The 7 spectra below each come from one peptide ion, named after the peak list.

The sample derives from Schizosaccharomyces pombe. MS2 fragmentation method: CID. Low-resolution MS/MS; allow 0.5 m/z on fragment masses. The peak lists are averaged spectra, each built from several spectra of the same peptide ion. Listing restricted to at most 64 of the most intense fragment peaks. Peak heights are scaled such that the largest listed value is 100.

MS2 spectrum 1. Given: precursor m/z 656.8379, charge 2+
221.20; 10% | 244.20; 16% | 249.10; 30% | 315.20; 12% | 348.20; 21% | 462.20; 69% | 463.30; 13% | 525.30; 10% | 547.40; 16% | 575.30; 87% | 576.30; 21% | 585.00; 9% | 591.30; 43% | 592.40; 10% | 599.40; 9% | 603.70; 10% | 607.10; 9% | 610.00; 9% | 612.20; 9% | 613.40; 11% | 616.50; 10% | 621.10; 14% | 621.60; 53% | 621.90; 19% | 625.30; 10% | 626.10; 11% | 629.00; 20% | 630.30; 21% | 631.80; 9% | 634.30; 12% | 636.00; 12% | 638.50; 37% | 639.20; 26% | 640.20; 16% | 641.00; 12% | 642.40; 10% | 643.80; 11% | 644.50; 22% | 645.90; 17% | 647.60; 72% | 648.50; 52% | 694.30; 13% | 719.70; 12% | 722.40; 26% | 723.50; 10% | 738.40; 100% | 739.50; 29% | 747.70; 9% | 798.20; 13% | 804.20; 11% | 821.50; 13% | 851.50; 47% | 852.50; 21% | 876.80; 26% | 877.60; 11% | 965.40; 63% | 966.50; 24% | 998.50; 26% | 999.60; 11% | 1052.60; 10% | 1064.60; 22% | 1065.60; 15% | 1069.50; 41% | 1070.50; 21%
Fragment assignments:
221.20  a2+
244.20  y2+
249.10  b2+
315.20  y3+
348.20  b3+
462.20  b4+ or y4+
575.30  b5+
576.30  b5+ isotope
591.30  y5+
592.40  y5+ isotope
647.60  p-H2O++
722.40  b6+
723.50  b6+ isotope
738.40  y6+
739.50  y6+ isotope
851.50  y7+
852.50  y7+ isotope
965.40  y8+
966.50  y8+ isotope
998.50  b8+
999.60  b8+ isotope
1064.60  y9+
1065.60  y9+ isotope
1069.50  b9+
1070.50  b9+ isotope
Match: Q[Gln->pyro-Glu]HVNLFEFAPK [99%]
Formula: C63H89N15O16
Protein's organism: Schizosaccharomyces pombe

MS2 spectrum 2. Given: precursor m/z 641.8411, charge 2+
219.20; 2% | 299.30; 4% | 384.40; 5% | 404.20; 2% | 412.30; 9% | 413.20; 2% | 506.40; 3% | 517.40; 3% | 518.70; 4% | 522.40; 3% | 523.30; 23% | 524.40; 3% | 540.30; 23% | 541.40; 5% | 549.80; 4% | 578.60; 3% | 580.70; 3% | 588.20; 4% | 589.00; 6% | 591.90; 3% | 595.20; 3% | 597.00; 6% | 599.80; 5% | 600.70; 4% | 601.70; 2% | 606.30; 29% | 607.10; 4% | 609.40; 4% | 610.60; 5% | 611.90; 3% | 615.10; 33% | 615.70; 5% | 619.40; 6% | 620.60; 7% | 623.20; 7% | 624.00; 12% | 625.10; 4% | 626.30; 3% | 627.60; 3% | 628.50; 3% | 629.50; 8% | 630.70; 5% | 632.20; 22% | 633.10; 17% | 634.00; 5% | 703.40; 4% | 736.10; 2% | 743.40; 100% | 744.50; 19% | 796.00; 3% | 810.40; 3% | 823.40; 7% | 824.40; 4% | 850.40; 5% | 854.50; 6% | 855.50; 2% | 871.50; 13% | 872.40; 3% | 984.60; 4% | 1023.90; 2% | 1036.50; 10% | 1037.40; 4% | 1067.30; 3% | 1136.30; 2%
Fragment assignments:
299.30  b3+
384.40  a4+
404.20  y3+
412.30  b4+
413.20  b4+ isotope
517.40  y4+
522.40  b5-H2O+
523.30  b5-NH3+
524.40  b5-NH3+ isotope
540.30  b5+
541.40  b5+ isotope
619.40  b6-H2O+
743.40  y6+
744.50  y6+ isotope
854.50  y7-NH3+
855.50  y7-NH3+ isotope
871.50  y7+
872.40  y7+ isotope
984.60  y8+
Match: LANLQPELNDR [99%]
Formula: C54H91N17O19
Protein's organism: Schizosaccharomyces pombe

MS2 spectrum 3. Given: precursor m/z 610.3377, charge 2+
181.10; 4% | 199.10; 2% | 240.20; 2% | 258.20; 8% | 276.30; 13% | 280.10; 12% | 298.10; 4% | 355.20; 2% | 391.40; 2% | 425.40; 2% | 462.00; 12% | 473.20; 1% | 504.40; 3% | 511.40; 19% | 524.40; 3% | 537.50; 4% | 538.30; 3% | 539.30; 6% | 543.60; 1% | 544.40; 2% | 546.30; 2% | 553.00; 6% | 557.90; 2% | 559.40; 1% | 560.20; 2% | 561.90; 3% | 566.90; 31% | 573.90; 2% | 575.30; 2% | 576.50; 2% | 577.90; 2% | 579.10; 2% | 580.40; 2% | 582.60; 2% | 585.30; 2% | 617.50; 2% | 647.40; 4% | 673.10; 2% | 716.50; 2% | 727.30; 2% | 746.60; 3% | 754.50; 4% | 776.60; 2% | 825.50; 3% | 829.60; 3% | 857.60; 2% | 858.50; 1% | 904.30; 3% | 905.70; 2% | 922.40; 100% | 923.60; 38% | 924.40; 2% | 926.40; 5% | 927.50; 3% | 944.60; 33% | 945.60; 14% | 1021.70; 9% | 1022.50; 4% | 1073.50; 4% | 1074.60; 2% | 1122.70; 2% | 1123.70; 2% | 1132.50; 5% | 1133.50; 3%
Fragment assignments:
181.10  b2-H2O+
258.20  y2-H2O+
276.30  y2+
280.10  b3-H2O+
298.10  b3+
391.40  y3+
462.00  y8++
504.40  y4+
511.40  y9++
561.90  y10++
716.50  b7+
754.50  y6+
825.50  y7+
829.60  b8+
922.40  y8+
923.60  y8+ isotope
944.60  b9+
945.60  b9+ isotope
1021.70  y9+
1073.50  b10+
1074.60  b10+ isotope
1122.70  y10+
1123.70  y10+ isotope
Match: PTVPAHLLDEK [99%]
Formula: C55H90N14O17
Protein's organism: Schizosaccharomyces pombe

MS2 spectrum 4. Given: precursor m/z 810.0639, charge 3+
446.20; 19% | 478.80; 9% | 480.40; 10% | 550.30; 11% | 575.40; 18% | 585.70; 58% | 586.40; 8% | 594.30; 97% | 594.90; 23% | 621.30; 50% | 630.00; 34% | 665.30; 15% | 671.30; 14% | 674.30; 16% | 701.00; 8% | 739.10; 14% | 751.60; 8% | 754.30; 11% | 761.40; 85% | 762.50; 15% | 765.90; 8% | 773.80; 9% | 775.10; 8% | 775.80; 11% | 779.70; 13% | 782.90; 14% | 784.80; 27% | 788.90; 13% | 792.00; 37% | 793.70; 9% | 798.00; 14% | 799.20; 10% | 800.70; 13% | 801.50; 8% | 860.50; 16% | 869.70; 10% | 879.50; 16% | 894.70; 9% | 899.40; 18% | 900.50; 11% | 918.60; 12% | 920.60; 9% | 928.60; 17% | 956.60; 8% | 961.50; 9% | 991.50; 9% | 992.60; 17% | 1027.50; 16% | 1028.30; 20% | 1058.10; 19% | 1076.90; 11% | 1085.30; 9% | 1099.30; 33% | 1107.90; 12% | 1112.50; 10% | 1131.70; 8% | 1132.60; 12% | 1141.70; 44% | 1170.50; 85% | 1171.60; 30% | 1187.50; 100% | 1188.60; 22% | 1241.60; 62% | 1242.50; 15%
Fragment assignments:
480.40  y8++
586.40  y5+
594.30  b11++
621.30  y11++
630.00  b12++
761.40  y21+++ or b21+++
1028.30  b19++
1076.90  y20++
1141.70  b21++
1170.50  y10+
1171.60  y10+ isotope
1187.50  b11+
1188.60  b11+ isotope
1241.60  y11+
1242.50  y11+ isotope
Match: M[Oxidation]EGHSQLLTSSANPDEEVLRAK [85%]
Formula: C100H166N30O38S
Protein's organism: Schizosaccharomyces pombe

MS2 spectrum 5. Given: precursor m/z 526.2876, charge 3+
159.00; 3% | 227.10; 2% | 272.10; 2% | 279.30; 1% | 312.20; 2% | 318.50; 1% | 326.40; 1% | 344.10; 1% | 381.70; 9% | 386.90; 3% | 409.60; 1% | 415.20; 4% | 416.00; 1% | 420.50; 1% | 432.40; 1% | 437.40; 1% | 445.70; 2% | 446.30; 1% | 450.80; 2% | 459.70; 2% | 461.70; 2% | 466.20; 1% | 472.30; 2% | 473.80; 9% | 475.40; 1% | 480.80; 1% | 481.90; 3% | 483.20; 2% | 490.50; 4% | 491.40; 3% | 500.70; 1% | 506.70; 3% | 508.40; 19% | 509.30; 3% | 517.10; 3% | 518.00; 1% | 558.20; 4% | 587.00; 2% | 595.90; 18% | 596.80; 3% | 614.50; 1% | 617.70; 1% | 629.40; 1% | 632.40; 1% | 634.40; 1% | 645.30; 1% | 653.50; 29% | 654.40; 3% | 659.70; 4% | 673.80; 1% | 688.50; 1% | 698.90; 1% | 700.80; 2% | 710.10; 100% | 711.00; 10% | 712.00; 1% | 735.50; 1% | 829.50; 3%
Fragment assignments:
159.00  b2+
415.20  y7++
450.80  b9-H2O++
473.80  y12+++
558.20  y4+
595.90  y10++
653.50  y11++
700.80  y12-H2O++
710.10  y12++
829.50  y7+
Match: SALDFTIGLTHVFR [90%]
Formula: C73H113N19O20
Protein's organism: Schizosaccharomyces pombe

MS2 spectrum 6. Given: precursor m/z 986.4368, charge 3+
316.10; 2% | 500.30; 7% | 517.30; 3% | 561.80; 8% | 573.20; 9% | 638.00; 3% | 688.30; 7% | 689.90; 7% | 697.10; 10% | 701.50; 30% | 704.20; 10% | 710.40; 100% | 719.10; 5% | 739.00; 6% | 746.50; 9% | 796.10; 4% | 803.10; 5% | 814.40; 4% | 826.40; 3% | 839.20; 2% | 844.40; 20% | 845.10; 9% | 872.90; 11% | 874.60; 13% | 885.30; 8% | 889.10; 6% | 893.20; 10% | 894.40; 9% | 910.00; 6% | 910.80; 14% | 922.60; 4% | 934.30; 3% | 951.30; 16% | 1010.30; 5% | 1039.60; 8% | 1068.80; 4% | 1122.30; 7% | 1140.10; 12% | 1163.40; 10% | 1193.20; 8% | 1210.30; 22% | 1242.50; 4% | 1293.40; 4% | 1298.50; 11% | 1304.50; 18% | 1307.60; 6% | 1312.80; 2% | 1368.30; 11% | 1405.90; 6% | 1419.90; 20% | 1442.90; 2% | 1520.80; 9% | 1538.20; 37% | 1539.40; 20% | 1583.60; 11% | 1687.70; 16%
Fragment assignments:
316.10  b3+
517.30  y5+
561.80  y10++
573.20  b5+
688.30  b6+
701.50  y13-H2O++ or y13-NH3++
704.20  b13-H2O++
710.40  y13++
803.10  b7+
874.60  y17++
893.20  y8+
1068.80  y20-H2O++
1122.30  y10+
1210.30  b10+
1304.50  y12-H2O+
1368.30  b12+
1405.90  b26++
1538.20  b14+
Match: SLDWADDEDYGTGLPSIQTFDNPDGTK [90%]
Formula: C128H185N31O50
Protein's organism: Schizosaccharomyces pombe

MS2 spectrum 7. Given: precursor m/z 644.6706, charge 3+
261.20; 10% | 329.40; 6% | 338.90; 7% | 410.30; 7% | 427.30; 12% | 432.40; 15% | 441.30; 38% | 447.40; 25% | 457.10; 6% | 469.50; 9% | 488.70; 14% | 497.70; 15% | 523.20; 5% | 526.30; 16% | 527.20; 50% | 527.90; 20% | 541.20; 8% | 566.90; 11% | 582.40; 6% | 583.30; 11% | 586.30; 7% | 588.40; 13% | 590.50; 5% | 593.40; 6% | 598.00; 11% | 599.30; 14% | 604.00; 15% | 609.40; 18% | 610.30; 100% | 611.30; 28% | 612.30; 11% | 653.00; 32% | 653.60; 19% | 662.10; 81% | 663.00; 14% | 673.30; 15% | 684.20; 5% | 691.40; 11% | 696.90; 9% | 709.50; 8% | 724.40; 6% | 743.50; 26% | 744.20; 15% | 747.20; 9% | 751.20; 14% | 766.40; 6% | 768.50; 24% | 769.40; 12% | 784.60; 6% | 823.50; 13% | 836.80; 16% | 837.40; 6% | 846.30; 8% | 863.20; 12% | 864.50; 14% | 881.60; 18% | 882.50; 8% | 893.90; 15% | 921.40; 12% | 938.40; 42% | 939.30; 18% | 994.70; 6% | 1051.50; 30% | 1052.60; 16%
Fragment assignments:
261.20  y2+
410.30  b4-NH3+
427.30  b4+
432.40  b8-H2O++
441.30  b8++
447.40  y3+
497.70  b9++
523.20  b5-NH3+
526.30  y8++
583.30  y9++
593.40  y4-NH3+
610.30  y4+
611.30  y4+ isotope
653.00  b12-H2O++
662.10  b12++
691.40  y5-H2O+
696.90  y11++
709.50  y5+
743.50  b13++
768.50  b7+
769.40  b7+ isotope
823.50  y6+
846.30  y14++
881.60  b8+
882.50  b8+ isotope
921.40  y7-NH3+
938.40  y7+
939.30  y7+ isotope
994.70  b9+
1051.50  y8+
1052.60  y8+ isotope
Match: QLNALNNLLDNVYWNK [99%]
Formula: C87H134N24O26
Protein's organism: Schizosaccharomyces pombe